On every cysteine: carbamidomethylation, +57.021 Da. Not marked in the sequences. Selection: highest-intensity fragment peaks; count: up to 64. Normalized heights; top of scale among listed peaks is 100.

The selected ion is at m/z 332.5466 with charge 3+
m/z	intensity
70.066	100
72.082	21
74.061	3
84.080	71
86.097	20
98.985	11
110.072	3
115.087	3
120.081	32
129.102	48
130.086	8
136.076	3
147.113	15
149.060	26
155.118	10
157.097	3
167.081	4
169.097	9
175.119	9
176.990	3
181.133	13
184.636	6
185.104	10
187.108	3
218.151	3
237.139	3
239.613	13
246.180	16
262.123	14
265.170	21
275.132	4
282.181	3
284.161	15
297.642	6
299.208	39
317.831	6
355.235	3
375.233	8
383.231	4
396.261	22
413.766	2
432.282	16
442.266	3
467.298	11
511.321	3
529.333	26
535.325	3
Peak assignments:
* 70.066 = imm P
* 84.080 = imm K-NH3
* 129.102 = y1-H2O
* 299.208 = b3
* 529.333 = y5
* 396.261 = b4
* 72.082 = imm V
* 265.170 = y5++
* 246.180 = y2
* 432.282 = y4
* 284.161 = PSV internal
* 147.113 = y1
* 467.298 = b5
* 169.097 = AP internal
* 130.086 = y1-NH3
* 383.231 = PSVV internal
* 511.321 = y5-H2O
* 74.061 = y1++
* 187.108 = SV internal
* 282.181 = b3-NH3
Candidates:
#1 KVAPAPSVVK (99%)
Mods: none | Precursor error: +0.5 ppm | Share of listed intensity explained: 67% | Bond coverage: 6 of 9 | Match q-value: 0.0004 | Residues the ladder does not order: K1-A3, S7-V8

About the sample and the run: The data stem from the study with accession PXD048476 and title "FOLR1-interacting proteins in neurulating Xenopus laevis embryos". Biological source: Xenopus laevis. The proteins had been digested by trypsin. The mass spectrometer used for acquisition was Q Exactive.